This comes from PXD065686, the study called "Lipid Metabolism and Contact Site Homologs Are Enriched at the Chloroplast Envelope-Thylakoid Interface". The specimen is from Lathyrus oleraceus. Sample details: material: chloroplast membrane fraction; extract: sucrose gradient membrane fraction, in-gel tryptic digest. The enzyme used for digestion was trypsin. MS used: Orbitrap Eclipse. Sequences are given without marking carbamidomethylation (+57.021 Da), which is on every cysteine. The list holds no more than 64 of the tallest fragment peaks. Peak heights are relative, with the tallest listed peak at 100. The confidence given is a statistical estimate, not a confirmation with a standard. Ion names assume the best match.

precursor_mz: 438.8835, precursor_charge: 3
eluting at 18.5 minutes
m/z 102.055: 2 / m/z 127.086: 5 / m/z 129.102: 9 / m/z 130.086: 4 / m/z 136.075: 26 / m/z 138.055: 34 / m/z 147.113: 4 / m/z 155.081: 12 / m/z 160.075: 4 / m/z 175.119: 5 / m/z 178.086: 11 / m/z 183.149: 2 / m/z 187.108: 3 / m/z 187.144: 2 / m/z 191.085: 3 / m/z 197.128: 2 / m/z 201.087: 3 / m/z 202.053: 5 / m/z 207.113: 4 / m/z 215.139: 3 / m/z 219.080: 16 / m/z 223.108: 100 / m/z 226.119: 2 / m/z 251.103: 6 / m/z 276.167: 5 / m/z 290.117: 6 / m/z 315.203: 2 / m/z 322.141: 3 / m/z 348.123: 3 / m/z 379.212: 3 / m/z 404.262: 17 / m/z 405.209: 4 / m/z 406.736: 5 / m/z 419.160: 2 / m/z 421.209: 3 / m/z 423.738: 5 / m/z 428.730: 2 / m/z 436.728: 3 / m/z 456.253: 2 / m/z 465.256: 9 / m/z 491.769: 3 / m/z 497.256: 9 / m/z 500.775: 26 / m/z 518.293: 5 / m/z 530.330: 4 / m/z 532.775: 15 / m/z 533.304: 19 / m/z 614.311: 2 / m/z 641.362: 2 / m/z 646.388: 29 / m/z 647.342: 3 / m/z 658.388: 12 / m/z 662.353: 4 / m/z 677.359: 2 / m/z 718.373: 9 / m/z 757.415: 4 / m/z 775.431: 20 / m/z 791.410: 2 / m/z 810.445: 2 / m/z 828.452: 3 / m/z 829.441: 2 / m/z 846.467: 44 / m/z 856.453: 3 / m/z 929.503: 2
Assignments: 102.055: E immonium, 129.102: y1-H2O, 130.086: y1-NH3, 136.075: Y immonium, 147.113: y1, 191.085: internal AM(ox)-CO, 201.087: internal AE, 219.080: internal AM(ox), 223.108: a2, 251.103: b2, 290.117: internal AM(ox)A, 322.141: b3, 348.123: internal M(ox)AE, 379.212: y6-H2O²⁺, 404.262: y3, 419.160: internal AM(ox)AE, 423.738: y7²⁺, 465.256: y8-CH4SO²⁺, 497.256: y8²⁺, 500.775: y9-CH4SO²⁺, 532.775: y9²⁺, 533.304: y4, 614.311: y10²⁺, 646.388: y5, 757.415: y6-H2O, 775.431: y6, 828.452: y7-H2O, 829.441: y7-NH3, 846.467: y7, 929.503: y8-CH4SO
Interpretation: SYAM(ox)AELETRK
Certainty: almost certain
Formula: C55H91N15O20S
Mass error: +0.1 ppm
Share of listed intensity explained: 70%
Bond coverage: 9 of 10
Source protein: Clp R domain-containing protein (KIW84_013161, A0A9D5BJM7)
Residues: 104-114
Protein's organism: Pisum sativum
Measured neutral mass: 1313.629 Da
Residues the ladder does not order: T9-R10